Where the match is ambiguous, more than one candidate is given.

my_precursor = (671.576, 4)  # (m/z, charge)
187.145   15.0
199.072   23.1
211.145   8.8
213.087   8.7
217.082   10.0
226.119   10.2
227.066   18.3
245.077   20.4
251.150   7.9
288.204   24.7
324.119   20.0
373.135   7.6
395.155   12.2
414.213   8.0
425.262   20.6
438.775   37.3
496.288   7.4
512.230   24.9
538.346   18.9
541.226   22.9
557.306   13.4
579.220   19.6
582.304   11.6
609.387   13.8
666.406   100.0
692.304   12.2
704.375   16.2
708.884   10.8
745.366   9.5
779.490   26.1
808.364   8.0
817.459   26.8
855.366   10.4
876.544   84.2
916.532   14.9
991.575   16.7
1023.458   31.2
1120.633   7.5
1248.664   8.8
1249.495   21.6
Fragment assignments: 288.204 y2 +LR, 425.262 y3 +H, 538.346 y4 +I, 609.387 y5 +A, 666.406 y6 +G, 779.490 y7 +L, 876.544 y8 +P, 438.775 y8++, 991.575 y9 +D, 496.288 y9++, 1248.664 y12 +GAE, 708.884 y14++ +PA, 245.077 b2 +ED, 227.066 b2-H2O, 324.119 b3-H2O, 395.155 b4-H2O, 808.364 b7-H2O, 217.082 a2, 211.145 internal PL, 213.087 internal DP, 226.119 internal PAG, 251.150 internal LH, 373.135 internal GAED, 414.213 internal YLH, 541.226 internal PAGAED, 579.220 internal HYYD, 582.304 internal PAYLH, 745.366 internal PAYLHY
Peptide call: EDPAYLHYYDPAGAEDPLGAIHLR - confident
Modifications: none; Elemental formula: C122H175N31O38; Theoretical neutral mass: 2682.2714 Da; Intensity explained: 73%; Protein match: Pleckstrin (PLEK, P08567); Position in protein: 270-293; Measured neutral mass: 2682.275 Da; Order not fixed by the main ion series: E1-D2, P3-D10, P11-A12, G13-E15, L23-R24

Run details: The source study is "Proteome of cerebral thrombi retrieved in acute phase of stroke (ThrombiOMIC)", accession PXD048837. Sample from Homo sapiens. The sample: material: cerebral thrombus; clinical group: acute ischemic stroke with large vessel occlusion; treatment: mechanical thrombectomy; extract: gel portion 130-40 kDa, in-gel tryptic digest. Proteins were proteolysed with trypsin. Spectra were recorded on Q Exactive using HCD fragmentation.